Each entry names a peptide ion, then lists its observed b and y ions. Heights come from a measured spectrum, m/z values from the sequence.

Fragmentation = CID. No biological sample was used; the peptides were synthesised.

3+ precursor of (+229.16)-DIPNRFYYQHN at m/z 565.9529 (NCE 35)
270.120	6	y2
345.197	16	b1
413.243	7	b5(2+)
458.281	5	b2
486.777	3	b6(2+)
514.241	1	y7(2+)
568.309	3	b7(2+)
619.789	3	y9(2+)
649.840	17	b8(2+)
669.377	2	b4
676.331	8	y10(2+)
713.869	100	b9(2+)
724.305	2	y5
782.399	30	b10(2+)
871.373	1	y6
1298.673	1	b8

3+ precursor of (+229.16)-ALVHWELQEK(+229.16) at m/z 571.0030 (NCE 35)
317.192	1	y3(2+)
325.713	19	b4(2+)
373.734	2	y4(2+)
376.276	19	y1
414.291	4	b2
418.753	25	b5(2+)
483.274	100	b6(2+)
505.318	30	y2
513.360	20	b3
531.295	7	y6(2+)
539.816	28	b7(2+)
599.825	2	y7(2+)
603.845	28	b8(2+)
633.377	34	y3
649.359	2	y8(2+)
650.419	40	b4
668.367	21	b9(2+)
746.461	36	y4
836.498	2	b5
875.504	14	y5
965.541	2	b6
1061.583	3	y6

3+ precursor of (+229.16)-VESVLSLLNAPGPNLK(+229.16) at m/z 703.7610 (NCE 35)
350.731	10	y4(2+)
376.276	14	y1
427.768	86	y6(2+)
463.287	12	y7(2+)
489.360	7	y2
520.309	5	y8(2+)
576.851	2	y9(2+)
603.403	2	y3
757.477	10	y5
826.501	2	y14(2+)
854.530	100	y6
925.567	5	y7
957.582	2	b7
1039.610	5	y8
1070.666	5	b8
1184.709	2	b9
1255.746	26	b10

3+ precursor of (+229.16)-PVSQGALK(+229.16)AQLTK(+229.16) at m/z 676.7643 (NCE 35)
376.276	29	y1
426.291	19	b2
477.323	42	y2
513.323	19	b3
573.884	32	y6(2+)
590.407	35	y3
620.395	84	b8(2+)
630.426	26	y7(2+)
641.382	100	b4
655.913	97	b9(2+)
665.945	23	y8(2+)
694.456	39	y9(2+)
698.403	10	b5
718.466	23	y4
719.943	68	b10(2+)
758.485	16	y10(2+)
769.441	10	b6
776.485	42	b11(2+)
789.503	32	y5
802.001	58	y11(2+)
827.009	16	b12(2+)
851.535	16	y12(2+)
882.525	13	b7
1146.761	3	y6

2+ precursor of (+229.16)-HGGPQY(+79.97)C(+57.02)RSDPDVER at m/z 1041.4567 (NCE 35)
367.229	3	b1
403.230	18	y3
424.251	2	b2
481.272	2	b3
555.225	3	b7(2+)
615.310	100	y5
706.383	1	b5
730.337	2	y6
734.306	3	b10(2+)
801.324	8	y12(2+)
817.369	2	y7
858.346	2	y14(2+)
949.413	4	b6
954.401	6	b14(2+)
973.470	2	y8
1109.444	1	b7
1133.500	1	y9
1467.604	74	b10
1601.641	2	y12
1658.663	1	y13
1679.683	8	b12
1715.684	3	y14
1778.752	1	b13
1907.794	3	b14

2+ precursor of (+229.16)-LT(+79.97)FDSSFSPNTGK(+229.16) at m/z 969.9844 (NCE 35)
343.254	10	b1
376.276	12	y1
416.740	2	y6(2+)
433.297	10	y2
490.274	1	y7(2+)
524.268	11	b2
534.345	10	y3
634.820	2	y10(2+)
648.388	5	y4
671.337	6	b3
708.354	1	y11(2+)
745.441	70	y5
786.364	46	b4
798.861	3	y12(2+)
832.473	42	y6
873.396	8	b5
960.428	9	b6
979.541	15	y7
1066.573	23	y8
1107.496	4	b7
1153.605	100	y9
1194.528	5	b8
1268.632	33	y10
1291.581	1	b9
1405.624	3	b10
1415.700	75	y11
1563.693	2	b12
1596.714	2	y12